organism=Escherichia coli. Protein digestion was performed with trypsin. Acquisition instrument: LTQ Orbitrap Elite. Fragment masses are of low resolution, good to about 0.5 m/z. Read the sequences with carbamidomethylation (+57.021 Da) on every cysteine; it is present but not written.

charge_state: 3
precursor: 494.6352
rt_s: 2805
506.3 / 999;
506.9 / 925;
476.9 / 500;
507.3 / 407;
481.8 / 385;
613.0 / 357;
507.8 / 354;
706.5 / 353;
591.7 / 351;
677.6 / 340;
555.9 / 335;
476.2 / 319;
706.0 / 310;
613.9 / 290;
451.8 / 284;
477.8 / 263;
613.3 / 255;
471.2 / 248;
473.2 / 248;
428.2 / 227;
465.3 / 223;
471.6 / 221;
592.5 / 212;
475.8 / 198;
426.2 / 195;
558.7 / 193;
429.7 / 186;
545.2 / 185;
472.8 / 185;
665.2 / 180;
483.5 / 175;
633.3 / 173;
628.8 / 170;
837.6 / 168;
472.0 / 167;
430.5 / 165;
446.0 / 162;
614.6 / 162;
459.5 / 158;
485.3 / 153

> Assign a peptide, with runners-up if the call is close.
- AGENVGVLLRGIKR - almost certain, 99%

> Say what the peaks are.
471.2 (b5), 473.2 (y4), 506.3 (y9++), 555.9 (y10++), 613.0 (y11++), 677.6 (y12++), 706.0 (y13++)